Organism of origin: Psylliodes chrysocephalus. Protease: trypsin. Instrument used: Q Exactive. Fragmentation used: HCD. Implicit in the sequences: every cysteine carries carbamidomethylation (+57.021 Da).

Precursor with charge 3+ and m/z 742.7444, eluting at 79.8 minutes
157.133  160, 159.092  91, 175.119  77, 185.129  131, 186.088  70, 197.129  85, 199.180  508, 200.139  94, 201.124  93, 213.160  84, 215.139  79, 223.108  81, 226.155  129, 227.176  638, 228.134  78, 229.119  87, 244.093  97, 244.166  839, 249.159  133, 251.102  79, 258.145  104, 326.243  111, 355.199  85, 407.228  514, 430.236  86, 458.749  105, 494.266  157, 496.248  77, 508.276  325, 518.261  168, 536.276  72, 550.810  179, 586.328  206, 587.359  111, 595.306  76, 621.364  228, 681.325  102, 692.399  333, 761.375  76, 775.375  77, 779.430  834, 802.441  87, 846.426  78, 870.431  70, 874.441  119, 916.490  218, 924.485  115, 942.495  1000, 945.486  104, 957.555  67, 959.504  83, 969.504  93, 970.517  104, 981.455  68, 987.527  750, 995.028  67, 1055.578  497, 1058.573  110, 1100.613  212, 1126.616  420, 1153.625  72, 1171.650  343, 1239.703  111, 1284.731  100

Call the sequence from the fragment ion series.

For the precursor at m/z 742.7444 in charge state 3+, the neutral mass is 2225.211 Da.

The y series is read from the C-terminus and starts from water plus a proton (19.018):
y2 244.166: +225.148 = maybe K + P; order not shown
y3 407.228: +163.062 = Y
y4 508.276: +101.048 = T
y5 621.364: +113.088 = L/I
y6 692.399: +71.035 = A
y7 779.430: +87.031 = S
y8 942.495: +163.065 = Y
y9 1055.578: +113.083 = L/I
y10 1126.616: +71.038 = A
y11 1239.703: +113.087 = L/I
The whole peptide (MH+) lies 986.52 above the last y ion, matching an unresolved gap

The b-ion series, read from the N-terminus, with a start of 1.007 (one proton):
b2 227.176: +226.169 = a gap consistent with L/I + L/I
b3 326.243: +99.067 = V
b 587.359: +261.116 = maybe F + N; order not shown
b 802.441: +215.082 = maybe N + T, or Q + S; order not shown
b 916.490: +114.049 = a gap consistent with N, or G + G
b 987.527: +71.037 = A
b 1100.613: +113.086 = L/I
b 1171.650: +71.037 = A
b 1284.731: +113.081 = L/I

What the steps support is (226.169 Da)V(261.116 Da)(215.082 Da)(114.049 Da)ALALYSALTY(225.148 Da); they leave the rest open. Leu and Ile weigh the same, so both are written L.

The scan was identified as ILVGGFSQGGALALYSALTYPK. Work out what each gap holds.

226.169: IL, 226.168 by calculation
261.116: GGF, 261.111 by calculation
215.082: SQ, 215.091 by calculation
114.049: GG, 114.043 by calculation
225.148: PK, 225.148 by calculation
Calculated mass 2225.210 Da; observed 2225.211 Da.

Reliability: firm, 99%
Marked peaks: {"y8": 942.495, "y2": 244.166, "y7": 779.430, "b11": 987.527, "b2": 227.176, "y3": 407.228, "a2": 199.180, "y9": 1055.578, "y10": 1126.616, "b13": 1171.650, "y6": 692.399, "y4": 508.276, "y5": 621.364, "b10": 916.490, "b12": 1100.613, "internal AL-CO": 157.133, "internal AL": 185.129, "y2-H2O": 226.155, "y8-H2O": 924.485, "y11": 1239.703, "b3": 326.243, "b6": 587.359, "b14": 1284.731, "b8": 802.441, "internal LT-H2O": 197.129, "internal LV": 213.160, "internal YS-CO": 223.108, "internal LT": 215.139, "internal YS": 251.102, "internal QG": 186.088}